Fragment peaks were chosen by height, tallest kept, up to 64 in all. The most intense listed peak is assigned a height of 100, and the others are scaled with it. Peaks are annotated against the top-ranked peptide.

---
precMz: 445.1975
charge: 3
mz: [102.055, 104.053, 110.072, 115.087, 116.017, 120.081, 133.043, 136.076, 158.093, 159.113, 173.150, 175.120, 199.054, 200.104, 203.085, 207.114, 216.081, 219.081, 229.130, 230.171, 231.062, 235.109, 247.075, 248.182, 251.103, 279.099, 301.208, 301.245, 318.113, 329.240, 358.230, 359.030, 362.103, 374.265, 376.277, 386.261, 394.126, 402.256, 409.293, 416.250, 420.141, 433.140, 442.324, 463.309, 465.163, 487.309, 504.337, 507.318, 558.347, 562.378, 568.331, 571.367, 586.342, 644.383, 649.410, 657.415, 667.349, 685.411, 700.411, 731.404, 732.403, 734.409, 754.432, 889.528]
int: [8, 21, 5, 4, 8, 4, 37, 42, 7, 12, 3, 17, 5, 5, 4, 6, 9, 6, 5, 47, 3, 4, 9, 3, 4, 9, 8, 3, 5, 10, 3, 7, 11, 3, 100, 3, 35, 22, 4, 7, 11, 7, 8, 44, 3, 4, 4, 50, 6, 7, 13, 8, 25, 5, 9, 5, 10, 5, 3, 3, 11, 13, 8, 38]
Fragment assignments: 104.053 -> imm(M), 133.043 -> imm(C(cam)), 136.076 -> imm(Y), 230.171 -> intact tag, 251.103 -> a2, 279.099 -> b2, 318.113 -> int(DMA), 362.103 -> int(DDM), 376.277 -> y1, 394.126 -> b3, 433.140 -> int(DDMA), 507.318 -> y2, 667.349 -> y3
First choice: YDDMAAC[Carbamidomethyl]MK[TMT6plex]
Estimated confidence: very strong, 98%
Mods: carbamidomethylation on C7 and a TMT 6/10/11-plex tag on K9 | Chemical formula: C52[13C]4H89N12[15N]O18S3 | Calculated mass: 1332.5715 Da | Mass error: -0.6 ppm | Organism: Homo sapiens | Precursor neutral mass: 1332.571 Da | Order taken from the database: Y1-D2, M4-A6

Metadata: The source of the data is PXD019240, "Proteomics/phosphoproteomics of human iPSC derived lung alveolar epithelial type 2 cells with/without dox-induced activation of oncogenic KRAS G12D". The sample was taken from Homo sapiens. Sample conditions: strain: iPSC line with NKX2-1 GFP and SFTPC tdTomato reporters; material: iPSC-derived alveolar epithelial type 2 cells; genotype: doxycycline-inducible KRAS G12D in AAVS1; extract: whole proteome; tmt mix: doxycycline vs vehicle. enzyme=trypsin. Mass spectrometer: Q Exactive HF-X. Fragment m/z values are singly charged equivalents where a charge could be assigned, and as recorded otherwise.